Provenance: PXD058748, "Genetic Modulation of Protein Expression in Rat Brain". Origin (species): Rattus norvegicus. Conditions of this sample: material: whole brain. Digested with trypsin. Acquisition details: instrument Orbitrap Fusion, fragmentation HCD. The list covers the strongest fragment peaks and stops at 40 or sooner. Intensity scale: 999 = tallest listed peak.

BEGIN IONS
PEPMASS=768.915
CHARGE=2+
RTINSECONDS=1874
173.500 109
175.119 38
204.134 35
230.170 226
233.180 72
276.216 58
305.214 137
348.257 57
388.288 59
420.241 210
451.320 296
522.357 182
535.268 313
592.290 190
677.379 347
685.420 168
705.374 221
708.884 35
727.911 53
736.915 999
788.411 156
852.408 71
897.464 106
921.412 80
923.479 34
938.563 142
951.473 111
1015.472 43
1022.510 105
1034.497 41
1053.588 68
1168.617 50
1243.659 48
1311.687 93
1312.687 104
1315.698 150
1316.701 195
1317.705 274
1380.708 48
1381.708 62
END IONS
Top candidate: [TMTpro]-DDGIM[Oxidation]YAK[TMTpro] (99%)
Mods: a TMTpro tag on the N-terminus, oxidation on M5 and a TMTpro tag on K8
Calculated monoisotopic mass: 1535.8151 Da
Explained intensity: 65%
Cleavages seen: 7 of 7
Labelled peaks: 305.214 -> intact tag | 420.241 -> b1 | 451.320 -> y1 | 522.357 -> y2 | 535.268 -> b2 | 592.290 -> b3 | 677.379 -> a4 | 685.420 -> y3 | 705.374 -> b4 | 736.915 -> prec-CH4SO^2+ | 788.411 -> b5-CH4SO | 852.408 -> b5 | 938.563 -> y6-CH4SO | 951.473 -> b6-CH4SO | 1015.472 -> b6 | 1022.510 -> b7-CH4SO | 1053.588 -> y7-CH4SO